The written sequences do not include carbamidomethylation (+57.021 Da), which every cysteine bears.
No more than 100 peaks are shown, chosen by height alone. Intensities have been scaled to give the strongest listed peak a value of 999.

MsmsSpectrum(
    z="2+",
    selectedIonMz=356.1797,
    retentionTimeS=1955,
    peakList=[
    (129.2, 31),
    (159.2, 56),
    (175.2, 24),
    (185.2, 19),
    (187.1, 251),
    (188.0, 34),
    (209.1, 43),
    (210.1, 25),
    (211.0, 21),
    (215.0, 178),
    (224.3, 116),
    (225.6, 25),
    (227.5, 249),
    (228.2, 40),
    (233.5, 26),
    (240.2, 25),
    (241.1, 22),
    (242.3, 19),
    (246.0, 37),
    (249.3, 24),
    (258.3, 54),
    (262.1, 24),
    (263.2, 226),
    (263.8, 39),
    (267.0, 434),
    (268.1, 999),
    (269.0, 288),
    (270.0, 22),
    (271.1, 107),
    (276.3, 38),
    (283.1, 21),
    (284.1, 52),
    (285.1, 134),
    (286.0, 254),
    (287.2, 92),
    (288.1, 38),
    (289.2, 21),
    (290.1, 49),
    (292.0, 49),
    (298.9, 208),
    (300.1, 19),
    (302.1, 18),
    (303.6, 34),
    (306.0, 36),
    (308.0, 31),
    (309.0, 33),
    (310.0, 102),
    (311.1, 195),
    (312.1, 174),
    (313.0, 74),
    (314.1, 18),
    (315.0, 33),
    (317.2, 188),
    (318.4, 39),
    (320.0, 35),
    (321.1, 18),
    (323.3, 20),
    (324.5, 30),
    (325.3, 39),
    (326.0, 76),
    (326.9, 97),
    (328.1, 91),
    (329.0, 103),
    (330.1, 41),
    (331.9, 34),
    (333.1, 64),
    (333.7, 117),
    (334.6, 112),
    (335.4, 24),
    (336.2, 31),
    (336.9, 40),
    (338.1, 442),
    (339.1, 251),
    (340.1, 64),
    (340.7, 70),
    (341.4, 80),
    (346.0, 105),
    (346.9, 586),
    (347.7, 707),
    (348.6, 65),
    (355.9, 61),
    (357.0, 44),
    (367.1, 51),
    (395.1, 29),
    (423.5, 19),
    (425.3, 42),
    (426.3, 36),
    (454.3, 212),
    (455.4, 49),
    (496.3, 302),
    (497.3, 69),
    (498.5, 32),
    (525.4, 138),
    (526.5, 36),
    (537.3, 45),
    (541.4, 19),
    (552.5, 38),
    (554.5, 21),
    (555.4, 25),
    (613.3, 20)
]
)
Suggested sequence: DAAHAAR
Posterior probability: 0.95
PTMs: none
Formula: C28H46N12O10
Theoretical neutral mass: 710.3460 Da
Error: -1.6 ppm
Intensity explained: 21%
Backbone bonds with an ion: 5 of 6
Source protein: Aldehyde dehydrogenase family protein (MXAN_5040, Q1D2C8)
Residues: 63-69
Precursor neutral mass: 710.345 Da
Termini: one end was not made by the enzyme
Stretches of unproven order: none
Marked peaks:
159.2	a2
175.2	y1
187.1	b2
240.2	b3-18
263.2	y5^2
298.9	y6^2
317.2	y3
346.9	parent-18^2
395.1	b4
454.3	y4
455.4	y4 isotope
525.4	y5
526.5	y5 isotope
537.3	b6

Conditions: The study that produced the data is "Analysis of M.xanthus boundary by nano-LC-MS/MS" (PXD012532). The origin of the sample is Myxococcus xanthus DK 1622. The digestion used trypsin. Instrument = LTQ Orbitrap Velos; fragmentation = CID. Fragment masses are of low resolution, good to about 0.5 m/z.